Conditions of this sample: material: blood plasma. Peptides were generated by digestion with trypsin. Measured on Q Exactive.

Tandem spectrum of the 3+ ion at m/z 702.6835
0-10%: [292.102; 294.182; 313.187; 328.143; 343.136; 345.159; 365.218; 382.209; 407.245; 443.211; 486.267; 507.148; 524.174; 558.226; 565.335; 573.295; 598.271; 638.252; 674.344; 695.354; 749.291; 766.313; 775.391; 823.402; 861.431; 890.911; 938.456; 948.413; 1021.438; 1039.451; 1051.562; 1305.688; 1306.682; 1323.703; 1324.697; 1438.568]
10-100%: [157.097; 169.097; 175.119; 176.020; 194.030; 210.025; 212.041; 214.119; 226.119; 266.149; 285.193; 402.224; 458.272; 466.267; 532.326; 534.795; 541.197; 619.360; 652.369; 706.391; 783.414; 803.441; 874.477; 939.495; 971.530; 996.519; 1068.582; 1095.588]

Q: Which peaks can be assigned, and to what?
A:
y1	175.12
y4	532.33
y5	619.36
y6	706.39
y7	803.44
y7^2+	402.22
y8	874.48
y9	971.53
y9^2+	486.27
y10	1068.58
y10^2+	534.80
y13	1323.70
b6	558.23
y10-NH3	1051.56
y13-H2O	1305.69
y13-NH3	1306.68
b6-NH3	541.20
b7-NH3	638.25
b8-NH3	766.31
b11-NH3	1021.44
int. PA	169.10
int. PQ	226.12
int. PPA	266.15
int. NGGN	343.14
y13 iso1	1324.70

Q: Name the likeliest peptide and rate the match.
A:
1. TNGGNNPQPGTPPAPSSPFLR (99%)

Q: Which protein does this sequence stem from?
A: Coagulation factor VIIi (f7i, A0ABM3D8P3), residues 322 to 342.